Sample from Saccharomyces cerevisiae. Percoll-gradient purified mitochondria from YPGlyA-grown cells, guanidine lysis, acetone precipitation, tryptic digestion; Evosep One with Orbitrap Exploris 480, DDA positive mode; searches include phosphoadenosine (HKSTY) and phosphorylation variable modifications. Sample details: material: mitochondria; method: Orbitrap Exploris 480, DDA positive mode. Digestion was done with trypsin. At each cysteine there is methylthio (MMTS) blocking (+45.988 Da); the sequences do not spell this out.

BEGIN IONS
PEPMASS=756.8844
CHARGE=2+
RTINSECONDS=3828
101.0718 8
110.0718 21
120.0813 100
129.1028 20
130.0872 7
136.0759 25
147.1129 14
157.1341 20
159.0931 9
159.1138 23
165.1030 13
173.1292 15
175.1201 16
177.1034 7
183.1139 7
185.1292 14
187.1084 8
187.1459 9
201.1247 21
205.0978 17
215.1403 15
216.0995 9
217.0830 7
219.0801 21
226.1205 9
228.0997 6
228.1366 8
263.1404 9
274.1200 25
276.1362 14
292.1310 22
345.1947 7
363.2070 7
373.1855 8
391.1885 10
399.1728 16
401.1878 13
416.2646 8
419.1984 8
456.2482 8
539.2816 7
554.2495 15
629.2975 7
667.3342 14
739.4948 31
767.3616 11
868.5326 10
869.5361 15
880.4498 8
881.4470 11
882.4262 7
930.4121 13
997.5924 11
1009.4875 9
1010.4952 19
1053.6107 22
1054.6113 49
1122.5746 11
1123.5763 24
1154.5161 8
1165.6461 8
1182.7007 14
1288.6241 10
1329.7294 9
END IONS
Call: FGSVLENVIYDEK
Probability correct: 99%
Elemental formula: C69H105N15O23
Monoisotopic mass: 1511.7508 Da
Intensity explained: 34%
Bonds covered: 8 of 12
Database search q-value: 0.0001
From protein: Phosphoenolpyruvate carboxykinase (ATP) (PCK1, P10963)
Residues: 308-320
Taxon: Saccharomyces cerevisiae
Measured neutral mass: 1511.754 Da
Order not shown by the fragments: F1-G2, V4-L5, N7-V8, D11-E12
Assigned peaks:
  147.1129 y1
  391.1885 y3
  554.2495 y4
  667.3342 y5
  880.4498 y7
  1009.4875 y8
  205.0978 b2
  292.1310 b3
  1122.5746 b10
  129.1028 y1-H2O
  130.0872 y1-NH3
  274.1200 b3-H2O
  373.1855 b4-H2O
  177.1034 a2
  456.2482 VLEN internal
  120.0813 imm F
  136.0759 imm Y